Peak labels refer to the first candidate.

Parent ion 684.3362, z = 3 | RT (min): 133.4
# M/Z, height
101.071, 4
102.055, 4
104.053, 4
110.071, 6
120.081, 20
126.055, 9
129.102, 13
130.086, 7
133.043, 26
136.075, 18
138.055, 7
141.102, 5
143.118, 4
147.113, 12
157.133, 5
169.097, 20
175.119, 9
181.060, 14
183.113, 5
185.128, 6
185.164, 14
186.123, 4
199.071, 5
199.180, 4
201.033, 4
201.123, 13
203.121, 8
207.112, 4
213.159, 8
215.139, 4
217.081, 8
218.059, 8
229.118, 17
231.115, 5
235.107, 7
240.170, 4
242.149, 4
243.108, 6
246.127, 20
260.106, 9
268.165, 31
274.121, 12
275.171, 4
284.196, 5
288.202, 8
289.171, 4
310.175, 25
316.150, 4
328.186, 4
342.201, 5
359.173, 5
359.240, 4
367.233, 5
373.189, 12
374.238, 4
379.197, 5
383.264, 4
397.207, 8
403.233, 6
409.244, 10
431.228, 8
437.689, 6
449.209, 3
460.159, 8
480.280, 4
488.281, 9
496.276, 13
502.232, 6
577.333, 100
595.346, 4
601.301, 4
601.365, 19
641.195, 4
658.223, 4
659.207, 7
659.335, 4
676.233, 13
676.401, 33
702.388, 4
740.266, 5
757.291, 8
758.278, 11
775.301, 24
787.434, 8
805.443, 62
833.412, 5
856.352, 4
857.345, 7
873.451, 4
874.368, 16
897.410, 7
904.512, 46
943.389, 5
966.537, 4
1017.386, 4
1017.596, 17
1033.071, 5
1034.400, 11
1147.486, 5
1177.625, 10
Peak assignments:
* 147.113 = y1
* 310.175 = y2
* 409.244 = y3
* 480.280 = y4
* 577.333 = y5
* 289.171 = y5(2+)
* 676.401 = y6
* 805.443 = y7
* 904.512 = y8
* 1017.596 = y9
* 1177.625 = y10
* 218.059 = b2
* 460.159 = b4
* 676.233 = b6
* 775.301 = b7
* 874.368 = b8
* 1034.400 = b9
* 1147.486 = b10
* 129.102 = y1-18
* 130.086 = y1-17
* 787.434 = y7-18
* 658.223 = b6-18
* 659.207 = b6-17
* 757.291 = b7-18
* 758.278 = b7-17
* 856.352 = b8-18
* 857.345 = b8-17
* 141.102 = int(PA-28)
* 169.097 = int(PA)
* 185.164 = int(LV-28)
* 199.071 = int(SE-18)
* 201.123 = int(EV-28)
* 213.159 = int(LV)
* 217.081 = int(SE)
* 229.118 = int(EV)
* 243.108 = int(NQ)
* 246.127 = int(C[Carbamidomethyl]L-28)
* 260.106 = int(VC[Carbamidomethyl])
* 268.165 = int(VPA)
* 274.121 = int(C[Carbamidomethyl]L)
* 316.150 = int(SEV)
* 328.186 = int(EVV)
* 342.201 = int(LVE)
* 359.173 = int(VVC[Carbamidomethyl])
* 367.233 = int(VPAV)
* 373.189 = int(VC[Carbamidomethyl]L)
* 397.207 = int(EVPA)
* 431.228 = int(PAVY)
* 502.232 = int(C[Carbamidomethyl]LVE)
* 101.071 = immonium Q
* 102.055 = immonium E
* 133.043 = immonium C(cam)
* 136.075 = immonium Y
Peptide call: GC[Carbamidomethyl]NQSEVVC[Carbamidomethyl]LVEVPAVYK
Chance of being right: 0.99
Mods: carbamidomethylation on C2 and carbamidomethylation on C9
Theoretical neutral mass: 2049.9863 Da
Explained intensity: 72%
Backbone bonds with an ion: 14 of 17
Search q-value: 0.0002

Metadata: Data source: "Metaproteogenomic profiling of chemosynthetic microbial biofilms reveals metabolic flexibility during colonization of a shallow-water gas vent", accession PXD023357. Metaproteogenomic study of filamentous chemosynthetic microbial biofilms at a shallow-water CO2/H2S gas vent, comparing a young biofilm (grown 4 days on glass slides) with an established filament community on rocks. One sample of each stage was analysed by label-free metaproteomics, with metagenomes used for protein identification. Digestion of the proteins employed trypsin.